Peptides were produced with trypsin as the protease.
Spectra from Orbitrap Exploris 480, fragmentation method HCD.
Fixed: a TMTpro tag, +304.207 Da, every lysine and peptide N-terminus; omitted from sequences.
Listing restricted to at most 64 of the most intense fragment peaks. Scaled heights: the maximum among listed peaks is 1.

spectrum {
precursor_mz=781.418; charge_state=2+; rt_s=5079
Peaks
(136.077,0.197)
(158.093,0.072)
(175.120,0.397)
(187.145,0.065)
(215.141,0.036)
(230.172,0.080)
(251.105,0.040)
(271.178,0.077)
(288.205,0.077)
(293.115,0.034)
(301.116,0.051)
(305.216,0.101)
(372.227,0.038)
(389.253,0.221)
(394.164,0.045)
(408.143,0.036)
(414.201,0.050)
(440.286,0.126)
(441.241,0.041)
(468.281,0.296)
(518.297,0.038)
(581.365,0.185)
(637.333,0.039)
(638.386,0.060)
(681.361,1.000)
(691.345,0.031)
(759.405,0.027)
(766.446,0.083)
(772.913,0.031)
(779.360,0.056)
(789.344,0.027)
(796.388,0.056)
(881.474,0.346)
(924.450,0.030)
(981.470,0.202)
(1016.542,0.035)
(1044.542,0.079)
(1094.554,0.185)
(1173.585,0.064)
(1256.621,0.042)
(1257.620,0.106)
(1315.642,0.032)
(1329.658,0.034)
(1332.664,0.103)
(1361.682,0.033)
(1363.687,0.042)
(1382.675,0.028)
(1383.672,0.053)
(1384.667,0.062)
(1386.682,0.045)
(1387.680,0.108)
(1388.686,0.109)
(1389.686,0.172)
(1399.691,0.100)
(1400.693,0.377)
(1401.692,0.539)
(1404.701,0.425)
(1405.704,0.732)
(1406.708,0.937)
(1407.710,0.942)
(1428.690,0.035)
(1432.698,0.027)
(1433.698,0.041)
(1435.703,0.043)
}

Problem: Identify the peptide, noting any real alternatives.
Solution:
1. YLGQDYETLR (99%)

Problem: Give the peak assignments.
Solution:
| m/z | ion |
|---|---|
| 136.077 | imm(Y) |
| 158.093 | y1-NH3 |
| 175.120 | y1 |
| 187.145 | internal TL-CO |
| 215.141 | internal TL |
| 271.178 | y2-NH3 |
| 288.205 | y2 |
| 293.115 | internal YE |
| 301.116 | internal GQD |
| 305.216 | tag ion |
| 372.227 | y3-NH3 |
| 389.253 | y3 |
| 394.164 | internal YET |
| 408.143 | internal DYE |
| 414.201 | internal LGQD |
| 440.286 | a1 |
| 468.281 | b1 |
| 518.297 | y4 |
| 581.365 | b2 |
| 638.386 | b3 |
| 681.361 | y5 |
| 766.446 | b4 |
| 779.360 | y6-NH3 |
| 796.388 | y6 |
| 881.474 | b5 |
| 924.450 | y7 |
| 981.470 | y8 |
| 1016.542 | a6 |
| 1044.542 | b6 |
| 1094.554 | y9 |
| 1173.585 | b7 |
| 1256.621 | b8-H2O |

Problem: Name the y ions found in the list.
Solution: y1, y2, y3, y4, y5, y6, y7, y8 and y9.